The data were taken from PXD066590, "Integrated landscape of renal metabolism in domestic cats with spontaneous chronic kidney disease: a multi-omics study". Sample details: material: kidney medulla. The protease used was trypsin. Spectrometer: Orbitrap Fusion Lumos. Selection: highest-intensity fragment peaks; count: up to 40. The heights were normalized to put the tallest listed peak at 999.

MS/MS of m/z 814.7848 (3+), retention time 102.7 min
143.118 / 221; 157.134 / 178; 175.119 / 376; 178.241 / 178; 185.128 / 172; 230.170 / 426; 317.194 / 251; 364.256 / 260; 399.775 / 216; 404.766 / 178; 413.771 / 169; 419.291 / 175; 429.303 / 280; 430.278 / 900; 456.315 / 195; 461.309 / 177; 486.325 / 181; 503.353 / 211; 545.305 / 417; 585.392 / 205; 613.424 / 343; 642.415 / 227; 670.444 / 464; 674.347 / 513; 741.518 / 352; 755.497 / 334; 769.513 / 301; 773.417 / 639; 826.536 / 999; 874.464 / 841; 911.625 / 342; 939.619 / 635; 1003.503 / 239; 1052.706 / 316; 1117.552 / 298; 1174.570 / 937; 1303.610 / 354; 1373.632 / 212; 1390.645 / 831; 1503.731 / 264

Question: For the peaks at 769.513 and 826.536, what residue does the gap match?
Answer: The distance between the peaks is 57.023, which fits the residue mass of glycine (G), 57.021.

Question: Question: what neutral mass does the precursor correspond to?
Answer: The value is 2441.333 Da, the product of (m/z − 1.00728) and 3.

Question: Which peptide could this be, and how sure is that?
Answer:
1) AIAK(tmt)GVGIISEGNETVEDIAAR - 99%

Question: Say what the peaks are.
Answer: {"y1": 175.12, "y3": 317.19, "y4": 430.28, "y5": 545.31, "y6": 674.35, "y7": 773.42, "y8": 874.46, "y9": 1003.50, "y10": 1117.55, "y11": 1174.57, "y12": 1303.61, "y13": 1390.65, "y14": 1503.73, "b2": 185.13, "b4": 613.42, "b5": 670.44, "b6": 769.51, "b7": 826.54, "b7²⁺": 413.77, "b8": 939.62, "b9": 1052.71, "b7-H2O²⁺": 404.77, "b8-H2O²⁺": 461.31, "a2": 157.13, "a6": 741.52, "a8": 911.63, "internal AK(tmt)": 429.30, "internal AK(tmt)G": 486.33, "internal AK(tmt)GV": 585.39, "cleaved tag": 230.17}

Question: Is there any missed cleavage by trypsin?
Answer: The missed-cleavage count is 1, with no cut after K4.